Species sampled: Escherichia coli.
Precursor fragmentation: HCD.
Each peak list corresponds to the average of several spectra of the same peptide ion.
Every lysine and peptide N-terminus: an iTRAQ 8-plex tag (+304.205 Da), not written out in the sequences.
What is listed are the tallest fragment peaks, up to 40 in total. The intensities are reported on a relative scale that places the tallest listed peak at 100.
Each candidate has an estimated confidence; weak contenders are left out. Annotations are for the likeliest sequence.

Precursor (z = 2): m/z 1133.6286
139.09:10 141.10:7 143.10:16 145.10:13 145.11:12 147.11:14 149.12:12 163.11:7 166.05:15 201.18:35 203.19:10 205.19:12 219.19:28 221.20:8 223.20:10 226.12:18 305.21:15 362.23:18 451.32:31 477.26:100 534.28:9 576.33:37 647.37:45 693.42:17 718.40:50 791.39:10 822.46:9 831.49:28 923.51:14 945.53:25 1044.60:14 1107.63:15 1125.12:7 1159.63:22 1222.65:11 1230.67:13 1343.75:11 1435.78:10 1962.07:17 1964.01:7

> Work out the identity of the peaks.
477.26 [b2] | 718.40 [b5] | 647.37 [b4] | 576.33 [b3] | 451.32 [y1] | 831.49 [b6] | 945.53 [b7] | 1159.63 [b9] | 362.23 [b1] | 693.42 [y3] | 1107.63 [y7] | 305.21 [whole tag] | 923.51 [y5] | 1044.60 [b8] | 1230.67 [b10] | 1222.65 [y8] | 1343.75 [b11] | 1435.78 [y10] | 822.46 [y4] | 1125.12 [precursor-NH3++]

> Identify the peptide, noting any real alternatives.
GDVAALNVDALTENQK
Probability correct: 99%
Other candidates: nothing close

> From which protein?
Leucine--tRNA ligase (leuS, P07813), residues 684 to 699.